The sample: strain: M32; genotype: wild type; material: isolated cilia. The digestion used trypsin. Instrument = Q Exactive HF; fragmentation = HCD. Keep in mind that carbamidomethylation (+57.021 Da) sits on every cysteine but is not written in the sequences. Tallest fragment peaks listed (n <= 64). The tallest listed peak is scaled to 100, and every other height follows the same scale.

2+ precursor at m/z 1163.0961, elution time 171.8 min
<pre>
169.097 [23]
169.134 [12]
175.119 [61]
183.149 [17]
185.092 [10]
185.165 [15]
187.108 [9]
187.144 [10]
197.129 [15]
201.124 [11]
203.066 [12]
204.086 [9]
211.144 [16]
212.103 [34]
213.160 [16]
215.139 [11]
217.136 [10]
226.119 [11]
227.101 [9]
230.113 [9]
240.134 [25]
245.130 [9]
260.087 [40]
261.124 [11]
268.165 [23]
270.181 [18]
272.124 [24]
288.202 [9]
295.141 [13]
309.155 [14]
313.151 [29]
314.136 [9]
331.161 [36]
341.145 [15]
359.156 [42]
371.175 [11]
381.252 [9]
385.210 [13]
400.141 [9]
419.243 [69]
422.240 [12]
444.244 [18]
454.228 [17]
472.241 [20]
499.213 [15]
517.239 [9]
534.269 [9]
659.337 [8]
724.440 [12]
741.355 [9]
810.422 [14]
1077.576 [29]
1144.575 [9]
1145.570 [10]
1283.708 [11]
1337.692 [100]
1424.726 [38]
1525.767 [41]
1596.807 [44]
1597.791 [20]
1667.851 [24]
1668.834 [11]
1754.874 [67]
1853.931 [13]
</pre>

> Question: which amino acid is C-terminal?
R = arginine.

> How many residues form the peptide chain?
Peptide length = 22 residues.

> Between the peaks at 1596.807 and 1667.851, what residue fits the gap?
The observed gap, 71.044, agrees with the residue mass of alanine (A), 71.037.

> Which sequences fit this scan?
- SDGVLVSAATSPYPAVLYDMIR (confident)

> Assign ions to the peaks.
| m/z | ion |
|---|---|
| 175.119 | y1 |
| 288.202 | y2 |
| 419.243 | y3 |
| 534.269 | y4 |
| 810.422 | y6 |
| 1077.576 | y9 |
| 1337.692 | y11 |
| 1424.726 | y12 |
| 1525.767 | y13 |
| 1596.807 | y14 |
| 1667.851 | y15 |
| 1754.874 | y16 |
| 1853.931 | y17 |
| 203.066 | b2 |
| 260.087 | b3 |
| 359.156 | b4 |
| 472.241 | b5 |
| 517.239 | y4-NH3 |
| 341.145 | b4-H2O |
| 454.228 | b5-H2O |
| 331.161 | a4 |
| 444.244 | a5 |
| 169.097 | int(PA) |
| 185.092 | int(SP) |
| 185.165 | int(VL-CO) |
| 187.108 | int(VS) |
| 212.103 | int(SAA-H2O) |
| 213.160 | int(VL) |
| 217.136 | int(MI-CO) |
| 230.113 | int(SAA) |
| 245.130 | int(MI) |
| 261.124 | int(PY) |
| 268.165 | int(PAV) |
| 270.181 | int(GVL) |
| 272.124 | int(DGV) |
| 381.252 | int(PAVL) |
| 385.210 | int(DGVL) |
| 659.337 | int(PAVLYD) |

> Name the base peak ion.
The signal at m/z 1337.692 corresponds to y11, namely the last 11 residues (PYPAVLYDMIR), charge 1+.